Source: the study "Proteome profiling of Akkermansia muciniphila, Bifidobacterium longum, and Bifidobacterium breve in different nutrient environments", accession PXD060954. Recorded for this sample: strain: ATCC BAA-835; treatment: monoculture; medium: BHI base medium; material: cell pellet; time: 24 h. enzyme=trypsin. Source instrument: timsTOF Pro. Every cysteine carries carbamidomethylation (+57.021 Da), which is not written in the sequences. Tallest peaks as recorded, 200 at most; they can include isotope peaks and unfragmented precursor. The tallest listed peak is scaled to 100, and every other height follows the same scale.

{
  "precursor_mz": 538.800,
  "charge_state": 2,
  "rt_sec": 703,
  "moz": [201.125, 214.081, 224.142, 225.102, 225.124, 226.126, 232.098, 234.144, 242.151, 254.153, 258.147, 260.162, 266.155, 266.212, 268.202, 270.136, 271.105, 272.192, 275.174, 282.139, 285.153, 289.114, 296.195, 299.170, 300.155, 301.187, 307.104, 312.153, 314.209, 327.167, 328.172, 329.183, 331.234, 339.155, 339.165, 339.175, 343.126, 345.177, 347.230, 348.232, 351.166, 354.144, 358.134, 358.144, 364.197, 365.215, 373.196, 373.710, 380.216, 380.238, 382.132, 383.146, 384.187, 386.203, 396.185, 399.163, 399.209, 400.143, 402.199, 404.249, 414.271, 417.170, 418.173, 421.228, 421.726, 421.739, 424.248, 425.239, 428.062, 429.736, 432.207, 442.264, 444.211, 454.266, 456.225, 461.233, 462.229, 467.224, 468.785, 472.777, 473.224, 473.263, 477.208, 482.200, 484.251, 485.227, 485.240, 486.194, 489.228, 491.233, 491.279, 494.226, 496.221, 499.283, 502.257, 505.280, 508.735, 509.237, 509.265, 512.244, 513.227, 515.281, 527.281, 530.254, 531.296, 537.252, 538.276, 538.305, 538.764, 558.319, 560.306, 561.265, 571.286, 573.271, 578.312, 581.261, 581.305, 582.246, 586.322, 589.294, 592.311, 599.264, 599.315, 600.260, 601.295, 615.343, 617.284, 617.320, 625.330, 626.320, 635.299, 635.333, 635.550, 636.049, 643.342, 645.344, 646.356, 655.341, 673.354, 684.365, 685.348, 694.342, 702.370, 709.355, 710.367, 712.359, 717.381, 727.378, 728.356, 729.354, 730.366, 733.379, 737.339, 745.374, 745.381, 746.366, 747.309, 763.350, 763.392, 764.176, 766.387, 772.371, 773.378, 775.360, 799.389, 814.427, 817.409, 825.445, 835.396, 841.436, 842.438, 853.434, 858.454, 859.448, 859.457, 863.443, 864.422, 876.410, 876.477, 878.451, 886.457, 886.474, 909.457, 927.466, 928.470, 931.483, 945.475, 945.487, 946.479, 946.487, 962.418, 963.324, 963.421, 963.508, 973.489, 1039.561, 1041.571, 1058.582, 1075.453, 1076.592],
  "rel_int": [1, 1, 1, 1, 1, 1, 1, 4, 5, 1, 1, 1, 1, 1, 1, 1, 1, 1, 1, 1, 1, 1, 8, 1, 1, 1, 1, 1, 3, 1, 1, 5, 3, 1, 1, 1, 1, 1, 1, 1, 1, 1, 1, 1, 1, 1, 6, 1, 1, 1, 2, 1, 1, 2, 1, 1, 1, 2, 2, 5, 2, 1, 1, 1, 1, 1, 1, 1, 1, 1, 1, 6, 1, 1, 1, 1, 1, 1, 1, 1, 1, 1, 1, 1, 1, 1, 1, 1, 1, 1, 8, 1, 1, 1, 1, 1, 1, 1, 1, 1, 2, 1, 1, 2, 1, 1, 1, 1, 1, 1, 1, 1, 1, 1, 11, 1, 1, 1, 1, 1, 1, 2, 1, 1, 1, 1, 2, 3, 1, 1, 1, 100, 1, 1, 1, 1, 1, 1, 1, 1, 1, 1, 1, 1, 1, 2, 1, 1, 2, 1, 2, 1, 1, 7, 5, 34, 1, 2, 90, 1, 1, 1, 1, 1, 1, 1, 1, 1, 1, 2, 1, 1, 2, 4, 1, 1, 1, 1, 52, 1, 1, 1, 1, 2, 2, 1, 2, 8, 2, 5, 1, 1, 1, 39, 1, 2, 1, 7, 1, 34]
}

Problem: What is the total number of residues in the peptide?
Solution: 11 residues in total.

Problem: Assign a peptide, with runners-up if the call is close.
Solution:
1. ISIQGSSGLSK (firm)

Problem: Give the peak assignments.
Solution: y7 at 635.33; y8 at 763.39; y9 at 876.48; y10 at 963.51; y8-NH3 at 746.37; precursor at 1076.59; y6 at 578.31; b3-H2O at 296.20; y5 at 491.28; y10-H2O at 945.49; b4 at 442.26; y8-H2O++ at 373.20; internal-SIQ at 329.18; y10-H2O iso1 at 946.49; internal-IQ at 242.15; y8-H2O at 745.38; y4 at 404.25; y9-NH3 at 859.45; y2 at 234.14; b3 at 314.21; y7-H2O at 617.32; b8-H2O at 712.36; b8 at 730.37; internal-SIQG at 386.20; y9-H2O at 858.45; a4 at 414.27; b2 at 201.13; y9-H2O iso1 at 859.46; y3 at 347.23; b5 at 499.28; a8 at 702.37; internal-GSSG at 289.11; internal-SSGL at 345.18; a6 at 558.32; b7-H2O at 655.34; internal-IQG at 299.17; b7 at 673.35; b4-H2O at 424.25; y9-H2O++ at 429.74; y6-H2O at 560.31; b9-H2O at 825.45; b6 at 586.32; b4-NH3 at 425.24

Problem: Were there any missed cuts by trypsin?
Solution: None.